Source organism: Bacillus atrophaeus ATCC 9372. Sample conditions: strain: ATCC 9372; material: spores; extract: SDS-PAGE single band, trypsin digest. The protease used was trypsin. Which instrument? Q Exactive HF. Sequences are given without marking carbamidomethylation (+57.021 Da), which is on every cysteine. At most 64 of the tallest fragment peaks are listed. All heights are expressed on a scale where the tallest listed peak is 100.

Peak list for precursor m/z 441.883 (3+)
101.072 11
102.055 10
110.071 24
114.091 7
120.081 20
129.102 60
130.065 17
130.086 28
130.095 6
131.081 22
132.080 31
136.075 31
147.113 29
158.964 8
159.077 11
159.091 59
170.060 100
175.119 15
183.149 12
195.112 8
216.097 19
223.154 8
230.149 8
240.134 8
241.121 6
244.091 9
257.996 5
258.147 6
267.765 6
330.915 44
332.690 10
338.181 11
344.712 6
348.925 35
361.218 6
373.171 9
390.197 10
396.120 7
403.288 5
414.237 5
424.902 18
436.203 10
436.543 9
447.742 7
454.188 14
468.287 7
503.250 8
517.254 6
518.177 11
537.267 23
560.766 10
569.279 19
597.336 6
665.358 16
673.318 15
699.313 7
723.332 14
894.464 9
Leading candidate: WNETQKFNEK
Conf.: 99%
Calculated mass: 1322.6255 Da
Bonds covered: 6 of 9
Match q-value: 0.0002
Source protein: Nucleotide-binding protein (BATR1942_15290, A0ABM5M1D5)
Position in protein: 223-232
Stretches of unproven order: N2-E3, T4-Q5, N8-E9
Fragment matches: y1 (147.113); y3 (390.197); y4 (537.267); y5 (665.358); y7 (894.464); y7++ (447.742); y9++ (569.279); y1-H2O (129.102); y1-NH3 (130.086); y2-H2O (258.147); y3-NH3 (373.171); y8-H2O++ (503.250); y9-NH3++ (560.766); parent-NH3+++ (436.203); Imm-Q (101.072); Imm-E (102.055); Imm-F (120.081); Imm-W (159.091)